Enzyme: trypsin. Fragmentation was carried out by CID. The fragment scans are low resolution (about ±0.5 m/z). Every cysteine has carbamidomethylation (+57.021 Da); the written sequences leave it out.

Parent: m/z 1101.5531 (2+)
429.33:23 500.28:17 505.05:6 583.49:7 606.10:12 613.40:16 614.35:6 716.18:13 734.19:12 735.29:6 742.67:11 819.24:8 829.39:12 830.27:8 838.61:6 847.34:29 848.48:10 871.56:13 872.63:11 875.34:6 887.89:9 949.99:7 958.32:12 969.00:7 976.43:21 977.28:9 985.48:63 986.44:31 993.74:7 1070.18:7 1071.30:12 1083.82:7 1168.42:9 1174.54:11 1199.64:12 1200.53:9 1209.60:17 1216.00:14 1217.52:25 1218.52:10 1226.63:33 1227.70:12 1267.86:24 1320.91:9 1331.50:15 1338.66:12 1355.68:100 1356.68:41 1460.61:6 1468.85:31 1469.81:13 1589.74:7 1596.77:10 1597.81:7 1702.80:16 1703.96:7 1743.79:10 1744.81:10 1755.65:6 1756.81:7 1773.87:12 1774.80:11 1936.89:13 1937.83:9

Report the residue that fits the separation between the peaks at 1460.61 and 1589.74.
A difference of 129.13 is observed; it matches glutamate (E), residue mass 129.04.

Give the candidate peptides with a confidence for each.
  TDLEM[Oxidation]QIEQLNEELAYLK[Label:13C(6)]: confident, 99%

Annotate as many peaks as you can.
429.33: y3
500.28: y4
613.40: y5
871.56: y7
985.48: y8
1226.63: y10
1355.68: y11
1468.85: y12
1596.77: y13
1743.79: y14
993.74: y16++
606.10: b5
734.19: b6
847.34: b7
976.43: b8
1217.52: b10
1331.50: b11
1460.61: b12
1589.74: b13
1702.80: b14
1773.87: b15
1936.89: b16
1209.60: y10-NH3
1338.66: y11-NH3
716.18: b6-H2O
829.39: b7-H2O
958.32: b8-H2O
1199.64: b10-H2O
1755.65: b15-H2O
1756.81: b15-NH3
614.35: y5 isotope
735.29: b6 isotope
848.48: b7 isotope
977.28: b8 isotope
986.44: y8 isotope
1218.52: b10 isotope
1227.70: y10 isotope
1356.68: y11 isotope
1469.81: y12 isotope
1597.81: y13 isotope
1703.96: b14 isotope
1744.81: y14 isotope
1774.80: b15 isotope
1937.83: b16 isotope